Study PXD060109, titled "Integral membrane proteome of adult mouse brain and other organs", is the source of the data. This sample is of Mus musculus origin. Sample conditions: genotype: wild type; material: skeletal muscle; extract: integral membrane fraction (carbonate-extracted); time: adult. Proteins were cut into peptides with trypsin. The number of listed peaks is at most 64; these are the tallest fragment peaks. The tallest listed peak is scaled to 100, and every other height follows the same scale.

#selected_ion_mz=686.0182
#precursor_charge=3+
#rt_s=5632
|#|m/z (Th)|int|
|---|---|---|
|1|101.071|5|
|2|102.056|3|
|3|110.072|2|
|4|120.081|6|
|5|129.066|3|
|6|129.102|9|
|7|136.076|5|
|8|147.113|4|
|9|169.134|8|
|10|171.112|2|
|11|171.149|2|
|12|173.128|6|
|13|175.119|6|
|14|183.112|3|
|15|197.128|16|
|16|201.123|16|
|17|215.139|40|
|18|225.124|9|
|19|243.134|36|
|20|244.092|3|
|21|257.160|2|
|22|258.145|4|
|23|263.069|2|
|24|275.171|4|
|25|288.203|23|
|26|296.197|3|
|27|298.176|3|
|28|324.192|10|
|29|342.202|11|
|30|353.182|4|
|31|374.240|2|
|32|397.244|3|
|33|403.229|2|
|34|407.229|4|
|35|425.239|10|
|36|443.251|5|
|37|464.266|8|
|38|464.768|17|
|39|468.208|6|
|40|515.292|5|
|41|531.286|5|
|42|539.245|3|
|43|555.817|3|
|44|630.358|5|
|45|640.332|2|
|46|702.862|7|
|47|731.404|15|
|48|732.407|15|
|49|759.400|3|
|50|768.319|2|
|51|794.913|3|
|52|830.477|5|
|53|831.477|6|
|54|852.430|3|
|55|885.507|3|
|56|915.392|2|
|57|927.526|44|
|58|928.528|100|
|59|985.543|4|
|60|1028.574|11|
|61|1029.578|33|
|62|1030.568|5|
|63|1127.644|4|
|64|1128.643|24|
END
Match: [-17.0265]-QIQDAIDM[+15.9949]EKAQQALVQK (prob. 90%)
PTMs: cyclisation to pyroglutamate on the N-terminus and oxidation on M8
Molecular formula: C87H146N24O31S
Theoretical neutral mass: 2055.0307 Da
Share of listed intensity explained: 15%
Backbone bonds with an ion: 9 of 17
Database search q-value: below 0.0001
From protein: ATP synthase peripheral stalk subunit b, mitochondrial (Atp5pb, Q9CQQ7)
Residues: 145-162
Protein's organism: Mus musculus
Precursor neutral mass: 2055.033 Da
Peak annotations:
- Q immonium, 101.071
- E immonium, 102.056
- y1-H2O, 129.102
- y1, 147.113
- a2, 197.128
- b2, 225.124
- y2-H2O, 257.160
- y2-NH3, 258.145
- y2, 275.171
- b3, 353.182
- y3, 374.240
- b4, 468.208
- b5, 539.245
- y12(2+), 702.862
- y13(2+), 759.400
- y14(2+), 794.913
- y15(2+), 852.430
- y8, 885.507
Further peaks fit a co-eluting peptide: EIVTPVTVQDLR/2 at m/z 685.39, with y1 175.119, b2 243.134, y2 288.203, b3 342.202, y3 403.229, b4 443.251, y4 531.286, y5 630.358, y6 731.404, y7 830.477, y8 927.526, y9 1028.574, y10 1127.644